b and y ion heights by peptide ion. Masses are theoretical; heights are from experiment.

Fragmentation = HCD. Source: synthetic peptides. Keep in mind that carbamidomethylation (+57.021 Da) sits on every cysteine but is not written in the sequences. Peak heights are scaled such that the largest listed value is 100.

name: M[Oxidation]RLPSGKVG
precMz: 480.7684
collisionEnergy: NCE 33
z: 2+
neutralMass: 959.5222
peakList:
  175.108: 31  # y2
  303.203: 5  # y3
  304.144: 9  # b2
  393.718: 24  # b7++
  417.228: 32  # b3
  443.252: 67  # b8++
  544.309: 7  # y6
  601.313: 44  # b5
  658.334: 100  # b6
  786.429: 48  # b7

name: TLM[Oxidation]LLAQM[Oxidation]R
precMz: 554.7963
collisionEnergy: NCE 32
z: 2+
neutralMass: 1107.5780
peakList:
  175.119: 13  # y1
  215.139: 35  # b2
  261.129: 41  # y4++
  317.671: 4  # y5++
  322.154: 9  # y2
  362.174: 46  # b3
  374.213: 27  # y6++
  447.730: 22  # y7++
  450.213: 25  # y3
  475.258: 18  # b4
  521.250: 100  # y4
  634.334: 98  # y5
  747.418: 75  # y6
  894.454: 61  # y7

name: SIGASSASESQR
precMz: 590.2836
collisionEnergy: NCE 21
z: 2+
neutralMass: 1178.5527
peakList:
  175.119: 4  # y1
  201.123: 50  # b2
  258.145: 23  # b3
  329.182: 31  # b4
  390.210: 12  # y3
  416.214: 12  # b5
  426.196: 8  # y8++
  490.226: 50  # y10++
  503.246: 4  # b6
  519.252: 8  # y4
  546.768: 4  # y11++
  574.283: 8  # b7
  606.284: 35  # y5
  677.321: 23  # y6
  764.353: 35  # y7
  851.385: 62  # y8
  922.422: 12  # y9
  979.444: 100  # y10

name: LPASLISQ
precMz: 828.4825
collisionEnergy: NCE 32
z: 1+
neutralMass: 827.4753
peakList:
  147.076: 4  # y1
  211.144: 14  # b2
  234.108: 24  # y2
  282.181: 16  # b3
  347.193: 4  # y3
  369.213: 97  # b4
  482.297: 100  # b5
  595.381: 31  # b6
  682.413: 10  # b7
  715.398: 11  # y7

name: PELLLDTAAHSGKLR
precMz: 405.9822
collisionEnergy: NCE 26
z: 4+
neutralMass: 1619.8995
peakList:
  175.119: 6  # y1
  227.103: 33  # b2
  280.500: 3  # y8+++
  280.679: 5  # y5++
  288.203: 4  # y2
  314.182: 12  # y9+++
  340.187: 93  # b3
  349.209: 41  # y6++
  352.525: 4  # y10+++
  384.727: 55  # y7++
  390.219: 2  # y11+++
  416.298: 2  # y3
  420.246: 75  # y8++
  453.271: 91  # b4
  470.770: 84  # y9++
  473.319: 13  # y4
  528.283: 100  # y10++
  560.352: 40  # y5
  566.355: 14  # b5
  584.825: 7  # y11++
  681.382: 13  # b6
  697.410: 15  # y6
  768.448: 7  # y7
  839.485: 2  # y8

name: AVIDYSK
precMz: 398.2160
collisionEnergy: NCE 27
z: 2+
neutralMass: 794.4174
peakList:
  147.113: 5  # y1
  171.113: 27  # b2
  234.145: 17  # y2
  313.163: 3  # y5++
  362.697: 2  # y6++
  397.208: 26  # y3
  512.235: 30  # y4
  625.319: 100  # y5
  724.388: 6  # y6

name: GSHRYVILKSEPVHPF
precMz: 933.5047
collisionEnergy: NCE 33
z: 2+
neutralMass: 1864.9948
peakList:
  263.139: 56  # y2
  282.120: 3  # b3
  400.198: 20  # y3
  438.221: 6  # b4
  596.319: 13  # y5
  601.284: 3  # b5
  635.849: 10  # b11++
  684.375: 2  # b12++
  700.353: 11  # b6
  733.909: 7  # b13++
  802.439: 100  # b14++
  813.437: 14  # b7
  850.965: 5  # b15++
  926.521: 22  # b8
  1054.616: 13  # b9
  1166.657: 4  # y10
  1270.690: 21  # b11
  1367.743: 3  # b12
  1466.811: 13  # b13
  1603.870: 6  # b14

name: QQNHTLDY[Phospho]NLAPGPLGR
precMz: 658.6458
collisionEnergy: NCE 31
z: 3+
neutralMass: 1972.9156
peakList:
  175.119: 2  # y1
  221.642: 3  # y4++
  298.679: 23  # y6++
  334.198: 4  # y7++
  442.277: 5  # y4
  499.299: 10  # y5
  540.711: 9  # b8++
  596.352: 100  # y6
  597.732: 24  # b9++
  654.274: 2  # b10++
  667.389: 18  # y7
  722.358: 2  # b6
  780.473: 2  # y8
  837.385: 2  # b7

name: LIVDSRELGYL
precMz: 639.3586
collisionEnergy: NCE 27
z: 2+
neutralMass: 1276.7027
peakList:
  132.102: 7  # y1
  227.175: 42  # b2
  295.165: 8  # y2
  326.244: 3  # b3
  352.187: 3  # y3
  441.271: 2  # b4
  492.280: 3  # b9++
  526.275: 4  # y9++
  573.811: 2  # b10++
  684.404: 1  # b6
  750.414: 2  # y6
  813.446: 4  # b7
  837.446: 19  # y7
  926.531: 14  # b8
  952.473: 33  # y8
  983.552: 28  # b9
  1051.542: 100  # y9
  1146.615: 11  # b10
  1164.626: 6  # y10

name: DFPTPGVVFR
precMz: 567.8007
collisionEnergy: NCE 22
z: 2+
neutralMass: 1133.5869
peakList:
  263.103: 8  # b2
  337.703: 8  # y6++
  360.155: 2  # b3
  436.753: 100  # y8++
  461.203: 4  # b4
  510.287: 2  # y9++
  674.398: 23  # y6
  775.446: 4  # y7
  872.499: 18  # y8

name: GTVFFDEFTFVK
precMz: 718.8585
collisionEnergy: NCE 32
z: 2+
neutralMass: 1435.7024
peakList:
  147.113: 23  # y1
  159.076: 22  # b2
  246.181: 18  # y2
  258.145: 34  # b3
  393.250: 35  # y3
  405.213: 8  # b4
  494.297: 35  # y4
  516.755: 2  # y8++
  590.290: 2  # y9++
  641.366: 26  # y5
  770.408: 26  # y6
  885.435: 75  # y7
  1032.504: 100  # y8
  1179.572: 74  # y9
  1278.641: 6  # y10